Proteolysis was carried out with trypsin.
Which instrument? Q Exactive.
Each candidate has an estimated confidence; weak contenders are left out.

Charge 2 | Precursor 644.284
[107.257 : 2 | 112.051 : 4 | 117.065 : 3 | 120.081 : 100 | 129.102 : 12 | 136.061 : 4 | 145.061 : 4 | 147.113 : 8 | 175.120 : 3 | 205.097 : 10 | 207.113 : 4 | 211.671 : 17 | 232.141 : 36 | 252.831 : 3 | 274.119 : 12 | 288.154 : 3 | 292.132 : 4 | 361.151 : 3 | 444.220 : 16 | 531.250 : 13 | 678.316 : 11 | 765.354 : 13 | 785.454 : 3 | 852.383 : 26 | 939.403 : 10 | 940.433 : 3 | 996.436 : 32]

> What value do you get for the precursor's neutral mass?
From (m/z − 1.00728) × 2 we get 1286.553 Da.

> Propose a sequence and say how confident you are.
GSFGSSSFSPDGR (0.99)

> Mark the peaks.
175.120 (y1) | 232.141 (y2) | 444.220 (y4) | 531.250 (y5) | 678.316 (y6) | 765.354 (y7) | 852.383 (y8) | 939.403 (y9) | 996.436 (y10) | 145.061 (b2) | 292.132 (b3) | 274.119 (b3-H2O) | 117.065 (a2) | 205.097 (internal FG) | 120.081 (imm. F)

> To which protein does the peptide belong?
Uncharacterized peptidase YuxL (yuxL, P39839), residues 239 to 251.